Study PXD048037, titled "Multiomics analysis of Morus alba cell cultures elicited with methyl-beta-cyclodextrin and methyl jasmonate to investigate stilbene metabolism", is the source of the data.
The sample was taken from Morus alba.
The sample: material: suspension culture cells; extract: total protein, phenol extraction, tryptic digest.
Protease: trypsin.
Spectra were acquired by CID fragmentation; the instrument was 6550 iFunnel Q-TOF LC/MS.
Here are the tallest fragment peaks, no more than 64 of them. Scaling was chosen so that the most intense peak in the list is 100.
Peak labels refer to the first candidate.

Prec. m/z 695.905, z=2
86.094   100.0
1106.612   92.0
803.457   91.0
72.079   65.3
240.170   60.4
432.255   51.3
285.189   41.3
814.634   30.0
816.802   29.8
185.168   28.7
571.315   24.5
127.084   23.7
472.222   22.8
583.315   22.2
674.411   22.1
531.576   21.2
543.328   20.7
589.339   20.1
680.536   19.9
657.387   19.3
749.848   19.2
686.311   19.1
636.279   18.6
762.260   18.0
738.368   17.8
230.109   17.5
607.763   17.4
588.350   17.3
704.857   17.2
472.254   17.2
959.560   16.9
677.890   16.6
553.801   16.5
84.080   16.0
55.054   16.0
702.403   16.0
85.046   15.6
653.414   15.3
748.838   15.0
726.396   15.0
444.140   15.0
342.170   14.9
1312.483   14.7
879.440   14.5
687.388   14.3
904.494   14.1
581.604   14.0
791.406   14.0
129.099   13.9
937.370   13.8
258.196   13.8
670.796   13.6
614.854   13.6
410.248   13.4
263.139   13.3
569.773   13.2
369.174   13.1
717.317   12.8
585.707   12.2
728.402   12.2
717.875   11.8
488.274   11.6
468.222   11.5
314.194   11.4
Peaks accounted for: 488.27 -> y4+, 702.40 -> y6+, 803.46 -> y7+, 959.56 -> y9+, 1106.61 -> y10+, 553.80 -> y10++, 285.19 -> b2+, 432.26 -> b3+, 588.35 -> b5+, 472.25 -> b4-NH3+, 571.32 -> b5-NH3+, 687.39 -> prec-NH3++, 72.08 -> Imm-V, 86.09 -> Imm-L/I
Assignment: K[+43.0058]LFGVTTLDVVR [long shot, 30%]; or none of these [likely, 70%]
Measured neutral mass: 1389.795 Da